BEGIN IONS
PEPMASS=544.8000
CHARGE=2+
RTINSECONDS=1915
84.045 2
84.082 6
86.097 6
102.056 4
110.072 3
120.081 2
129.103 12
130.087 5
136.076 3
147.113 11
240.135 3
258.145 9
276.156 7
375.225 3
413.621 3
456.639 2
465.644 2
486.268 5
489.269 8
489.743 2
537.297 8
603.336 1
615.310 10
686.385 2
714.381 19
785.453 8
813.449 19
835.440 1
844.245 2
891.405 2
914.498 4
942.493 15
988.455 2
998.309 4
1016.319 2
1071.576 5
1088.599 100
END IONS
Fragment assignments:
| m/z | ion |
|---|---|
| 147.113 | y1+ |
| 276.156 | y2+ |
| 375.225 | y3+ |
| 603.336 | y5+ |
| 486.268 | b4+ |
| 615.310 | b5+ |
| 714.381 | b6+ |
| 813.449 | b7+ |
| 942.493 | b8+ |
| 129.103 | y1-H2O+ |
| 130.087 | y1-NH3+ |
| 258.145 | y2-H2O+ |
| 686.385 | a6+ |
| 785.453 | a7+ |
| 914.498 | a8+ |
| 1088.599 | precursor+ |
| 84.045 | immonium E-H2O |
| 84.082 | immonium K-NH3 |
| 86.097 | immonium L/I |
| 102.056 | immonium E |
Ranked matches:
  RTIDEVVEK, probability 99%
Modifications: none; Chemical formula: C46H81N13O17; Share of listed intensity explained: 82%; Backbone bonds with an ion: 5 of 8; From protein: Presequence protease, mitochondrial (PITRM1, Q5JRX3)

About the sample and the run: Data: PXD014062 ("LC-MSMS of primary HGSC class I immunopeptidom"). This one is from Homo sapiens. Survey of the MHC class I immunopeptidome of primary high-grade serous ovarian cancer tumors to find tumor-specific antigens, including those from non-exonic and aberrantly expressed sequences. Each tumor was analysed separately, with some tumors injected twice; there are no treatment or control groups. Sample details: material: ovarian tumor tissue; clinical group: high-grade serous ovarian carcinoma; extract: MHC class I immunoprecipitated peptides (W6/32). Measurement was carried out with no protease digestion. MS instrument: Q Exactive HF.